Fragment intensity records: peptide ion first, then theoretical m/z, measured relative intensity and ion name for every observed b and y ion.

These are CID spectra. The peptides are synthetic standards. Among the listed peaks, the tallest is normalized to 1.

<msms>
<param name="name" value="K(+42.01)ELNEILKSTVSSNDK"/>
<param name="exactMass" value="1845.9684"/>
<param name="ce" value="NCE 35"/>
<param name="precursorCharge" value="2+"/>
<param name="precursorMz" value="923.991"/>
<productMz>262.140 300.155 376.183 413.239 463.215 483.249 527.282 549.314 550.247 596.333 649.315 656.325 660.854 692.888 717.875 736.404 750.363 769.409 774.417 793.425 837.395 838.939 850.939 882.493 965.490 1010.588 1078.574 1097.620 1191.658 1198.668 1297.736 1320.701 1384.768 1434.743 1471.800 1547.828 1585.843 1700.870</productMz>
<y>0.010 0.080 0.050 0.130 0.110 0.010 0.070 0.020 0.440 0.010 0.160 0.270 0.020 0.040 0.060 0.030 0.250 0.250 0.510 0.050 1.000 0.090 0.160 0.280 0.710 0.090 0.730 0.160 0.410 0.150 0.270 0.200 0.070 0.230 0.040 0.130 0.050 0.120</y>
<ion>"y2" "b2" "y3" "b3" "y4" "y9^2" "b4" "b9^2" "y5" "y11^2" "y6" "b5" "y12^2" "b12^2" "y13^2" "b13^2" "y7" "b6" "y14^2" "b14^2" "y8" "y15^2" "b15^2" "b7" "y9" "b8" "y10" "b9" "y11" "b10" "b11" "y12" "b12" "y13" "b13" "y14" "b14" "b15"</ion>
</msms>

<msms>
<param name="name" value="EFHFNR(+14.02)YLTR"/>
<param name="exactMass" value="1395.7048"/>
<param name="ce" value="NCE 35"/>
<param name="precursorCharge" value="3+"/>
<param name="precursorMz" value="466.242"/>
<productMz>175.119 276.167 277.118 361.719 389.251 414.177 418.741 423.206 492.275 504.738 552.314 560.804 561.246 611.804 634.338</productMz>
<y>0.020 0.040 0.030 0.050 0.050 0.130 0.480 0.320 1.000 0.040 0.110 0.360 0.240 0.030 0.020</y>
<ion>"y1" "y2" "b2" "y5^2" "y3" "b3" "y6^2" "b6^2" "y7^2" "b7^2" "y4" "y8^2" "b4" "b9^2" "y9^2"</ion>
</msms>

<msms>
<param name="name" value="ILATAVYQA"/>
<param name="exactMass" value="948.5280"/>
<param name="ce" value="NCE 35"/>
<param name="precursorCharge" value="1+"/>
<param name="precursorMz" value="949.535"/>
<productMz>381.177 399.260 470.297 480.245 551.282 569.366 652.330 723.367 732.429 836.451 860.488</productMz>
<y>0.080 0.020 0.100 0.150 0.510 0.620 0.120 0.090 0.690 0.020 1.000</y>
<ion>"y3" "b4" "b5" "y4" "y5" "b6" "y6" "y7" "b7" "y8" "b8"</ion>
</msms>

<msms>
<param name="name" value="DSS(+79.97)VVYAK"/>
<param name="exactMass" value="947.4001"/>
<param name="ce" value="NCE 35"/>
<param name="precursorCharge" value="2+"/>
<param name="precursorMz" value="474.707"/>
<productMz>147.113 203.066 218.150 240.644 290.179 370.065 373.678 381.213 417.194 469.133 480.282 568.201 579.350 731.265 746.348 802.302</productMz>
<y>0.100 0.210 0.150 0.030 0.020 0.100 0.060 1.000 0.590 0.050 0.320 0.190 0.200 0.040 0.400 0.060</y>
<ion>"y1" "b2" "y2" "y4^2" "y5^2" "b3" "y6^2" "y3" "y7^2" "b4" "y4" "b5" "y5" "b6" "y6" "b7"</ion>
</msms>

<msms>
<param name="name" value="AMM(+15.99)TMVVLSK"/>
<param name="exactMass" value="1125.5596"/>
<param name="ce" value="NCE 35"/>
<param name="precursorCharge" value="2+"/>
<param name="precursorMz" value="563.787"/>
<productMz>203.085 234.145 347.229 350.120 389.231 446.297 451.168 462.748 528.269 545.366 582.208 676.406 681.277 777.454 780.345 893.429 924.489 980.461</productMz>
<y>0.080 0.180 0.250 0.150 0.030 0.290 0.090 0.930 0.240 0.670 0.130 0.240 0.150 1.000 0.240 0.190 0.790 0.170</y>
<ion>"b2" "y2" "y3" "b3" "y7^2" "y4" "b4" "y8^2" "y9^2" "y5" "b5" "y6" "b6" "y7" "b7" "b8" "y8" "b9"</ion>
</msms>

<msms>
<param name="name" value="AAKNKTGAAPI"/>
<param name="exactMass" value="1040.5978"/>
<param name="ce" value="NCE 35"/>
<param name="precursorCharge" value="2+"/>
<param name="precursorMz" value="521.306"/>
<productMz>229.155 257.161 271.176 300.192 336.195 371.229 371.714 385.219 407.233 428.250 450.269 455.759 485.788 513.314 529.298 614.362 657.393 671.383 742.421 771.436 813.458 899.531</productMz>
<y>0.650 0.020 0.020 0.080 0.020 0.020 0.010 0.070 0.020 0.040 0.450 0.190 0.100 0.130 0.010 0.030 0.110 0.080 0.140 0.300 1.000 0.030</y>
<ion>"y2" "b5^2" "b3" "y3" "b7^2" "y4" "b8^2" "b4" "b9^2" "y5" "y9^2" "b10^2" "y10^2" "b5" "y6" "b6" "y7" "b7" "b8" "y8" "b9" "y9"</ion>
</msms>

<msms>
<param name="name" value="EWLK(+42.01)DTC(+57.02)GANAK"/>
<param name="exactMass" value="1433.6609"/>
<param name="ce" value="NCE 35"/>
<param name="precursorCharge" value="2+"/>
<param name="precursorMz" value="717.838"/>
<productMz>218.150 316.129 332.193 403.230 418.682 429.213 460.251 503.735 560.277 599.319 620.282 644.785 653.316 721.330 815.393 836.357 975.424 1006.462 1032.446 1103.483 1119.546 1217.526 1288.563 1305.626</productMz>
<y>0.030 0.060 0.170 0.040 0.010 0.050 0.200 0.180 0.290 0.080 0.220 0.020 0.030 0.010 0.030 1.000 0.040 0.350 0.010 0.080 0.170 0.030 0.060 0.010</y>
<ion>"y2" "b2" "y3" "y4" "y8^2" "b3" "y5" "y9^2" "y10^2" "b4" "y6" "b11^2" "y11^2" "y7" "b6" "y8" "b7" "y9" "b8" "b9" "y10" "b10" "b11" "y11"</ion>
</msms>

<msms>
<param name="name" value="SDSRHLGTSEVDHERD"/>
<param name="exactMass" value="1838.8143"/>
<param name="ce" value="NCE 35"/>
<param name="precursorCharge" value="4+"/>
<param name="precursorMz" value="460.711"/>
<productMz>203.066 278.627 290.098 292.133 336.141 348.675 357.500 363.160 377.186 385.675 419.188 419.862 427.709 428.865 446.199 450.196 471.225 474.552 493.712 517.566 535.747 544.236 546.592 556.247 572.747 583.258 585.281 629.289 642.794 671.274 696.342 770.343</productMz>
<y>0.044 0.400 0.044 0.133 0.067 0.267 0.022 0.022 0.222 0.156 0.200 0.156 0.222 0.022 0.089 0.044 0.022 0.022 0.089 0.044 0.267 0.156 0.711 0.156 1.000 0.378 0.333 0.156 0.311 0.133 0.022 0.044</y>
<ion>"b2" "y4^2" "b3" "b5^2" "y5^2" "b6^2" "b10^3" "y9^3" "b7^2" "y6^2" "y3" "y11^3" "b8^2" "b12^3" "b4" "y7^2" "b9^2" "b13^3" "y8^2" "b14^3" "b10^2" "y9^2" "y14^3" "y4" "y10^2" "b5" "b11^2" "y11^2" "b12^2" "y5" "b6" "y6"</ion>
</msms>

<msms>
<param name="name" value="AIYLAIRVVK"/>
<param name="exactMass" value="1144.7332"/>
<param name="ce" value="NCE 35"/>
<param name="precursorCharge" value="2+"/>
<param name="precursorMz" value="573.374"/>
<productMz>185.128 246.181 343.240 345.250 348.192 399.782 401.253 450.787 461.276 481.313 500.321 501.351 532.313 537.855 614.435 645.397 685.472 798.556 801.498 900.567 961.619 999.635</productMz>
<y>0.080 0.050 0.020 0.050 0.300 0.090 0.200 0.050 0.080 1.000 0.030 0.190 0.110 0.110 0.360 0.020 0.770 0.410 0.140 0.300 0.390 0.420</y>
<ion>"b2" "y2" "y6^2" "y3" "b3" "y7^2" "b7^2" "b8^2" "b4" "y8^2" "b9^2" "y4" "b5" "y9^2" "y5" "b6" "y6" "y7" "b7" "b8" "y8" "b9"</ion>
</msms>

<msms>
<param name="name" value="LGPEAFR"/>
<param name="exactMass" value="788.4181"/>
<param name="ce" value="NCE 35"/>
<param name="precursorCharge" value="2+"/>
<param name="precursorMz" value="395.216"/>
<productMz>171.113 175.119 310.164 322.187 338.674 522.267 619.320 676.341</productMz>
<y>0.030 0.020 1.000 0.020 0.060 0.010 0.080 0.060</y>
<ion>"b2" "y1" "y5^2" "y2" "y6^2" "y4" "y5" "y6"</ion>
</msms>